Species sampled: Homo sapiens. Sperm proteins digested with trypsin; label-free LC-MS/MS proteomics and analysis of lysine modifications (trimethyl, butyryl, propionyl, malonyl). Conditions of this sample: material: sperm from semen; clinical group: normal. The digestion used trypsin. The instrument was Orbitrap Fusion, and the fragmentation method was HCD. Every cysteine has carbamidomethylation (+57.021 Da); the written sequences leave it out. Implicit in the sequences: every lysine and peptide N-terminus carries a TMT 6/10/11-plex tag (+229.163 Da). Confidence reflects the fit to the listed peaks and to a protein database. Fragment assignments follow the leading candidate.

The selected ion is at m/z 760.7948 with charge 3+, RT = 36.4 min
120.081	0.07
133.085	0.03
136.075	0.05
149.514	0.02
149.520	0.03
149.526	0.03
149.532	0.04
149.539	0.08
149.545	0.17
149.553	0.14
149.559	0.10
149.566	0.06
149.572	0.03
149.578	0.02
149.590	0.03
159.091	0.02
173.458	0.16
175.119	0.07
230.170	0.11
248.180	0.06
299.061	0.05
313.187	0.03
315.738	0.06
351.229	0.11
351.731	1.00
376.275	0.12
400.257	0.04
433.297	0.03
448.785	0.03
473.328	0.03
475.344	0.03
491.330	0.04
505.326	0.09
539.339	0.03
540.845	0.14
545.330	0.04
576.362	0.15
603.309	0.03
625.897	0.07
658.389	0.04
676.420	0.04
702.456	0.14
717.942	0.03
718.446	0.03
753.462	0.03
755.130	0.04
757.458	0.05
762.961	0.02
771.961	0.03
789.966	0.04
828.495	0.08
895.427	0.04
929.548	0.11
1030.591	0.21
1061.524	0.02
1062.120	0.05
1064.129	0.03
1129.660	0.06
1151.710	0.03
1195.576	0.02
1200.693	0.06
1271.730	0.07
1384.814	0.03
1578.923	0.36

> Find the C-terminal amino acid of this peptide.
R, arginine.

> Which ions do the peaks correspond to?
351.731 [b2(2+)]; 1578.923 [y15]; 1030.591 [y9]; 576.362 [b7(2+)]; 540.845 [b6(2+)]; 702.456 [b2]; 230.170 [tag ion]; 929.548 [y8]; 505.326 [b5(2+)]; 828.495 [y7]; 1271.730 [y12]; 175.119 [y1]; 625.897 [b8(2+)]; 1129.660 [y10]; 1200.693 [y11]; 757.458 [y6]; 676.420 [b9(2+)]; 658.389 [y5]; 400.257 [b3(2+)]; 789.966 [y15(2+)]; 753.462 [b11-H2O(2+)]; 1151.710 [b7]; 1384.814 [y13]; 448.785 [b4(2+)]; 718.446 [b10-H2O(2+) M+1]; 717.942 [b10-H2O(2+)]

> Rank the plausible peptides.
KDPPLAAVTTAVQELLR (high)